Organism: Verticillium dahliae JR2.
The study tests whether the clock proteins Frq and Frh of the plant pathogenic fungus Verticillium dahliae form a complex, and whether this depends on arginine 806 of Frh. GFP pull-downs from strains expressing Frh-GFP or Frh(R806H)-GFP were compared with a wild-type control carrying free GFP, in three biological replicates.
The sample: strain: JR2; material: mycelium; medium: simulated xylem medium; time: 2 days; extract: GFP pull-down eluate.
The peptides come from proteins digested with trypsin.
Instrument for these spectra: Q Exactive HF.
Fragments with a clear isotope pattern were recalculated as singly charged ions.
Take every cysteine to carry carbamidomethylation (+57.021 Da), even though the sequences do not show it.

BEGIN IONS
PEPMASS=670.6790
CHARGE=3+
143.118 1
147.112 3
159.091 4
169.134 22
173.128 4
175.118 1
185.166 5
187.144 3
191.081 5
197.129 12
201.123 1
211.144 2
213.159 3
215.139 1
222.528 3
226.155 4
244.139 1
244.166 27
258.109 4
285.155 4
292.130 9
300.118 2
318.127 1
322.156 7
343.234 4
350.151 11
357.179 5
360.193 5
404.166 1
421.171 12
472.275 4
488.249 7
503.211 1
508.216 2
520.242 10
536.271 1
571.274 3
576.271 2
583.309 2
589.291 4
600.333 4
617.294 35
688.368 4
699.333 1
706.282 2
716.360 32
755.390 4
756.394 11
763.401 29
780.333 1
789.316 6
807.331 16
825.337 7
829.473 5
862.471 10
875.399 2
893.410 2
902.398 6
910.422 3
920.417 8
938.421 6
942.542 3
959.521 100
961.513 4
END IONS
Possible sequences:
* YWGTSETLLPVYQEVPK | almost certain
Molecular formula: C95H140N20O28
Share of listed intensity explained: 81%
Cleavages seen: 12 of 16
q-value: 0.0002
Protein match: ATP citrate synthase (BJF96_g365, A0A2J8D2Y1)
Position in protein: 84-100
Species: Verticillium dahliae
Measured neutral mass: 2009.015 Da
Cleavage: one end was not made by the enzyme
Order not shown by the fragments: Y1-W2, G3-T4, S5-T7
Peak identities: y1 at 147.112, Imm-W at 159.091, internal-PV-CO at 169.134, internal-TL-CO at 187.144, internal-PV at 197.129, internal-LP at 211.144, internal-TL at 215.139, y2-H2O at 226.155, y2 at 244.166, internal-QE at 258.109, internal-YQ at 292.130, internal-TSE-H2O at 300.118, internal-TSE at 318.127, a2 at 322.156, y3 at 343.234, b2 at 350.151, internal-QEV at 357.179, internal-PVY at 360.193, internal-YQE at 421.171, y4 at 472.275, internal-PVYQ at 488.249, b4 at 508.216, internal-VYQE at 520.242, y5-NH3 at 583.309, y5 at 600.333, internal-PVYQE at 617.294, b6-H2O at 706.282, internal-PVYQEV at 716.360, y6 at 763.401, b7-H2O at 807.331, b7 at 825.337, y7 at 862.471, b8-H2O at 920.417, b8 at 938.421, y8 at 959.521